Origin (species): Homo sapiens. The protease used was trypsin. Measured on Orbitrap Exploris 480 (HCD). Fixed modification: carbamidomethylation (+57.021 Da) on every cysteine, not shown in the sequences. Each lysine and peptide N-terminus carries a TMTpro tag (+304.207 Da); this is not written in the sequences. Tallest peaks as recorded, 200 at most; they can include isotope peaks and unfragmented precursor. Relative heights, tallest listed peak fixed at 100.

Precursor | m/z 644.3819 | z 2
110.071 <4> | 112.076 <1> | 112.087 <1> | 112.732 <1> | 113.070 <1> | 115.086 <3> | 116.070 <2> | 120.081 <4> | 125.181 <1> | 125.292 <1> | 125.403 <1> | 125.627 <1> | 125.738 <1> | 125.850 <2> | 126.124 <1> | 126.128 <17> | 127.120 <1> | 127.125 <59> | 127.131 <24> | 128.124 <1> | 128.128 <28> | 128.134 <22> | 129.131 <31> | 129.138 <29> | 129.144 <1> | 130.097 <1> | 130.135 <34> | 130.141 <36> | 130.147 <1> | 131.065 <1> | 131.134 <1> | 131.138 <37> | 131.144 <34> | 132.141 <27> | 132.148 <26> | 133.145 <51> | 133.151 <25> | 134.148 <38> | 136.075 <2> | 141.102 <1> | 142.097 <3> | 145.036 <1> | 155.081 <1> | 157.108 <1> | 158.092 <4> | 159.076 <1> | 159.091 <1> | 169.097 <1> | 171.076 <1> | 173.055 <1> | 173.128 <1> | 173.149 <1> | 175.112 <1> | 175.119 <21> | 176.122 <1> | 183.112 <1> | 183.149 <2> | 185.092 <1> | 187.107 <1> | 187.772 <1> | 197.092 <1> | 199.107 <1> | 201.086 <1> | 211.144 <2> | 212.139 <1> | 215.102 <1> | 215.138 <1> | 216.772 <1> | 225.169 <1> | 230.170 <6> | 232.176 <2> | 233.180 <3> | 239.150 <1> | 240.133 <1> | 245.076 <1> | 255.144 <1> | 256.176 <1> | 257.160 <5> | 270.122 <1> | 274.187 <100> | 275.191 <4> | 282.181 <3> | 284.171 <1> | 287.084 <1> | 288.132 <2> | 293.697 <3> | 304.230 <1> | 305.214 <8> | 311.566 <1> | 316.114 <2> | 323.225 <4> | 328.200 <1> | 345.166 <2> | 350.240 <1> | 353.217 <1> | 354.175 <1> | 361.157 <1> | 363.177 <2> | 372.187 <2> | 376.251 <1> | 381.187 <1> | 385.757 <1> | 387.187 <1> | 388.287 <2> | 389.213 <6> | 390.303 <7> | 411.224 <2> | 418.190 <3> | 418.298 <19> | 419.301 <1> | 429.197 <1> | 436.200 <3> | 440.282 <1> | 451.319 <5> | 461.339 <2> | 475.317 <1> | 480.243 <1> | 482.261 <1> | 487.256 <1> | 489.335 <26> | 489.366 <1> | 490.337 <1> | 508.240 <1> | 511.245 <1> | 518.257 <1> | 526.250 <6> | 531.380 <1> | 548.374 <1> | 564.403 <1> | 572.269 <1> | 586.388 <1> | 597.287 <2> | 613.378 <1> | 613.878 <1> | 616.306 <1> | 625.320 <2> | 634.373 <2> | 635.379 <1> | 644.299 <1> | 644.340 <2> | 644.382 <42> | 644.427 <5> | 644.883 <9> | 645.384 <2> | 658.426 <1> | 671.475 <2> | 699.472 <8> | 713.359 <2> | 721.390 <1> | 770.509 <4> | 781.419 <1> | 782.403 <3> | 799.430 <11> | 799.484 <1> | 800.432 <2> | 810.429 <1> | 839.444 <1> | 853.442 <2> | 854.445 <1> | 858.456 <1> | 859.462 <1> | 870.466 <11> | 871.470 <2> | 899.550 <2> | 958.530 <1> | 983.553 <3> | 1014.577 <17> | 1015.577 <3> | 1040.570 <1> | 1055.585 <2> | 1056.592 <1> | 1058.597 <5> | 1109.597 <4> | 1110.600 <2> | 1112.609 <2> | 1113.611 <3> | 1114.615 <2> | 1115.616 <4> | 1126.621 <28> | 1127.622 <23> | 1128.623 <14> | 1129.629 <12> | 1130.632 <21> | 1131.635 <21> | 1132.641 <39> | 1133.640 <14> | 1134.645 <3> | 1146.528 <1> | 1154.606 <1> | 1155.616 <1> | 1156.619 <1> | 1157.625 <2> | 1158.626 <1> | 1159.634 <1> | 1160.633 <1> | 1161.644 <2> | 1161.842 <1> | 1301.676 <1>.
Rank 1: LAPLAEDVR
Est. probability: 99%
Next best: -
Modified residues: only the fixed ones | Matched intensity: 72% | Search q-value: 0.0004 | Protein: Apolipoprotein A-IV (APOA4, P06727) | Taxon: Homo sapiens | Observed mass: 1286.749 Da | Order taken from the database: none
Fragment ions: 274.187 y2, 127.125 tag reporter, 133.145 tag reporter, 644.382 precursor^2, 134.148 tag reporter, 131.138 tag reporter, 130.141 tag reporter, 130.135 tag reporter, 131.144 tag reporter, 129.131 tag reporter, 129.138 tag reporter, 128.128 tag reporter, 132.141 tag reporter, 489.335 b2, 132.148 tag reporter, 133.151 tag reporter, 127.131 tag reporter, 128.134 tag reporter, 175.119 y1, 418.298 b1, 1014.577 b7, 126.128 tag reporter, 799.430 y7, 870.466 y8, 644.883 precursor^2 iso1, 699.472 b4, 305.214 intact tag, 390.303 a1, 389.213 y3, 526.250 int(PLAED), 257.160 y2-NH3, 158.092 y1-NH3, 770.509 b5, 275.191 y2 iso1, 282.181 int(APL), 782.403 y7-NH3, 1015.577 b7 iso1, 853.442 y8-NH3, 316.114 int(AED), 871.470 y8 iso1, 645.384 precursor^2 iso2, 899.550 b6, 625.320 int(PLAEDV), 800.432 y7 iso1, 211.144 int(PL), 183.149 int(PL-CO), 372.187 y3-NH3, 461.339 a2, 411.224 int(PLAE), 671.475 a4, 112.087 R-NH3 immonium, 157.108 y1-H2O, 201.086 int(AE), 187.107 int(DV-CO), 176.122 y1 iso1, 127.120 tag reporter, 128.124 tag reporter, 131.134 tag reporter, 490.337 b2 iso1, 586.388 b3, 215.102 int(DV), 126.124 tag reporter, 518.257 y4, 419.301 b1 iso1, 169.097 int(AP), 781.419 y7-H2O, 130.147 tag reporter, 429.197 int(LAED), 353.217 int(APLA), 854.445 y8-NH3 iso1, 256.176 y2-H2O, 141.102 int(AP-CO), 245.076 int(ED), 129.144 tag reporter, 572.269 y5-NH3